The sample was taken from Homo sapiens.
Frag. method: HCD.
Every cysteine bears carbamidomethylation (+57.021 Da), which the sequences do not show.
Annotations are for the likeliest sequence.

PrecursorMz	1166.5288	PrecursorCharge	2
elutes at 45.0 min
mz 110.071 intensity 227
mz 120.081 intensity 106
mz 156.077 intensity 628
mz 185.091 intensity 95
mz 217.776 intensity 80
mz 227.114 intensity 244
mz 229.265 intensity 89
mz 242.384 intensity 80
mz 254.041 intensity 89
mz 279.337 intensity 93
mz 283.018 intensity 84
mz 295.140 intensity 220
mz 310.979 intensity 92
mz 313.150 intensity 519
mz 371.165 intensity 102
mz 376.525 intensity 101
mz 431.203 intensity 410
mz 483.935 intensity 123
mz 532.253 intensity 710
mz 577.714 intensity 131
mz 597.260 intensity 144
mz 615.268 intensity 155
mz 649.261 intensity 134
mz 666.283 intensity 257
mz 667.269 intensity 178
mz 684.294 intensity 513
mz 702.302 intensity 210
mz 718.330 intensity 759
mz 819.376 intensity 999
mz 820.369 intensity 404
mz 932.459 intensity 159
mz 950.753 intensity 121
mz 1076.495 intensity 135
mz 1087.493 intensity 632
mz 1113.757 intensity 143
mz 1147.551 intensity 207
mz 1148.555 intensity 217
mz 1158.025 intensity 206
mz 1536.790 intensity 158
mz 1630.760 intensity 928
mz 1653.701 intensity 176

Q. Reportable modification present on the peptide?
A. None.

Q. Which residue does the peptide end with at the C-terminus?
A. H, that is, histidine.

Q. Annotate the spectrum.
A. y1 = 156.077, y2 = 227.114, y4 = 431.203, y5 = 532.253, y6 = 718.330, y7 = 819.376, y8 = 932.459, y10 = 1147.551, y14 = 1630.760, y20++ = 1087.493, b7 = 615.268, b8 = 702.302, b7-H2O = 597.260, b8-H2O = 684.294, precursor-NH3++ = 1158.025, internal-SP = 185.091, internal-PSQ-H2O = 295.140, internal-PSQ = 313.150, immonium H = 110.071, immonium F = 120.081, y10 iso1 = 1148.555

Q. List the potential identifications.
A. ASPSQGSSPQEESQLTWTGFAH
Confidence: very strong, 99%

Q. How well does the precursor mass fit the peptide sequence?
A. The calculated m/z equals 1166.5275; accordingly, the error equals +1.1 ppm.